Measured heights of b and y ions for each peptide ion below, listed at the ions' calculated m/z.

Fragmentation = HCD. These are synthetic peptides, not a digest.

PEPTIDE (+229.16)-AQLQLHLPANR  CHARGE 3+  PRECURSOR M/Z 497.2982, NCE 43
175.119;0.30 y1,
229.130;0.06 y4 2+,
289.162;0.05 y2,
301.207;0.25 b1,
354.201;0.02 y6 2+,
360.199;0.07 y3,
429.266;1.00 b2,
457.252;0.99 y4,
460.779;0.03 b6 2+,
542.350;0.44 b3,
570.336;0.24 y5,
670.409;0.62 b4,
707.395;0.10 y6,
783.493;0.18 b5,
820.479;0.03 y7

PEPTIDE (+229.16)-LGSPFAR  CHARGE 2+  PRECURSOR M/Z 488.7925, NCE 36
175.119;0.69 y1,
246.156;0.06 y2,
343.254;0.13 b1,
393.224;0.02 y3,
400.276;0.18 b2,
487.308;1.00 b3,
490.277;0.13 y4

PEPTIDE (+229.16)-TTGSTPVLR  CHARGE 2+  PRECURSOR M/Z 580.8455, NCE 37
175.119;0.91 y1,
288.203;0.08 y2,
331.218;0.18 b1,
432.266;0.07 b2,
484.324;0.15 y4,
489.287;0.07 b3,
576.319;0.27 b4,
585.372;0.08 y5,
672.404;0.06 y6,
677.367;1.00 b5,
729.425;0.17 y7,
830.473;0.40 y8,
873.488;0.57 b7,
986.572;0.28 b8

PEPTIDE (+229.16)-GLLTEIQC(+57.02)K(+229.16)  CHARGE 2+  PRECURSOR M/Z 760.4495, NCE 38
287.192;0.68 b1,
376.276;0.44 y1,
400.276;1.00 b2,
513.360;0.62 b3,
536.306;0.62 y2,
614.407;0.38 b4,
664.365;0.51 y3,
743.450;0.91 b5,
777.449;0.33 y4,
856.534;0.30 b6,
906.492;0.16 y5,
984.593;0.19 b7,
1007.539;0.26 y6,
1120.623;0.14 y7,
1144.623;0.05 b8,
1233.707;0.03 y8

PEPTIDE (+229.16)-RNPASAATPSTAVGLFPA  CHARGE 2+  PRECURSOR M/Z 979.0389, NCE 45
187.108;1.00 y2,
334.176;0.05 y3,
386.271;0.17 b1,
500.314;0.19 b2,
548.309;0.07 b9 2+,
591.825;0.29 b10 2+,
642.349;0.27 b11 2+,
668.404;0.03 b4,
677.867;0.14 b12 2+,
755.436;0.06 b5,
755.912;0.02 b14 2+,
826.473;0.13 b6,
897.510;0.22 b7,
998.558;0.39 b8,
1182.643;0.04 b10,
1283.691;0.04 b11,
1354.728;0.05 b12,
1510.818;0.02 b14

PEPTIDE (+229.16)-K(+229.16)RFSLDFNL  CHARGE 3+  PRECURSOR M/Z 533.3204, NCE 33
132.102;0.19 y1,
246.145;0.10 y2,
372.268;0.02 b2 2+,
393.213;0.01 y3,
545.860;0.03 b5 2+,
603.374;1.00 b6 2+,
676.908;0.50 b7 2+,
733.930;0.96 b8 2+

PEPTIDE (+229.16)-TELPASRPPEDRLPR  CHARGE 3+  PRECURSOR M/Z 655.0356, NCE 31
175.119;0.05 y1,
271.182;0.02 y4 2+,
272.172;0.04 y2,
331.218;0.02 b1,
385.256;0.03 y3,
460.260;0.07 b2,
490.270;0.03 y8 2+,
492.787;0.28 b7 2+,
541.357;0.19 y4,
573.345;0.05 b3,
654.361;1.00 b10 2+,
656.384;0.04 y5,
695.881;0.04 y12 2+,
711.875;0.42 b11 2+,
741.434;0.01 b5,
752.423;0.05 y13 2+,
789.925;0.04 b12 2+,
816.944;0.03 y14 2+,
828.466;0.01 b6,
846.468;0.03 b13 2+,
894.994;0.10 b14 2+,
979.532;0.10 y8,
984.568;0.01 b7

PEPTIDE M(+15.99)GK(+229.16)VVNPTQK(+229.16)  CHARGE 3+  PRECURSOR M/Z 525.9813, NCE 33
205.064;0.08 b2,
281.665;0.32 b3 2+,
303.195;0.05 y3 2+,
331.199;0.36 b4 2+,
351.721;0.67 y4 2+,
376.276;0.41 y1,
380.733;0.20 b5 2+,
408.742;0.13 y5 2+,
437.755;0.17 b6 2+,
504.334;0.59 y2,
562.322;0.11 b3,
605.382;0.23 y3,
661.390;0.15 b4,
702.435;1.00 y4,
760.459;0.15 b5,
816.478;0.51 y5,
874.502;0.21 b6,
915.546;0.08 y6

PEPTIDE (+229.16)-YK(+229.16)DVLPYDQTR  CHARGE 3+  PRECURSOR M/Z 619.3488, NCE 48
175.119;0.32 y1,
276.167;0.05 y2,
375.749;0.05 b2 2+,
393.234;0.11 b1,
404.225;0.35 y3,
433.263;1.00 b3 2+,
482.797;0.18 b4 2+,
519.252;0.03 y4,
539.339;0.07 b5 2+,
682.315;0.03 y5,
779.368;0.06 y6,
865.518;0.06 b3,
892.452;0.01 y7,
991.521;0.03 y8

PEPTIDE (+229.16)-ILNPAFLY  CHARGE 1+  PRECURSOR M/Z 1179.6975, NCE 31
343.254;0.33 b1,
456.338;0.38 b2,
570.381;1.00 b3,
610.324;0.07 y5,
667.434;0.12 b4,
738.471;0.46 b5,
885.540;0.60 b6,
998.624;0.31 b7

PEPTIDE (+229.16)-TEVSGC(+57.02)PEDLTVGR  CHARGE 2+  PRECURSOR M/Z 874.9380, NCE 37
175.119;0.27 y1,
232.140;0.13 y2,
331.218;0.28 b1,
432.257;0.23 y4,
460.260;0.64 b2,
545.341;1.00 y5,
559.329;0.32 b3,
646.361;0.23 b4,
660.367;0.21 y6,
703.382;0.17 b5,
789.410;0.04 y7,
863.413;0.60 b6,
886.463;0.22 y8,
1046.494;0.05 y9,
1089.508;0.08 b8,
1103.515;0.17 y10,
1190.547;0.26 y11,
1204.535;0.36 b9,
1289.615;0.17 y12,
1317.619;0.05 b10,
1418.667;0.17 b11,
1574.757;0.08 b13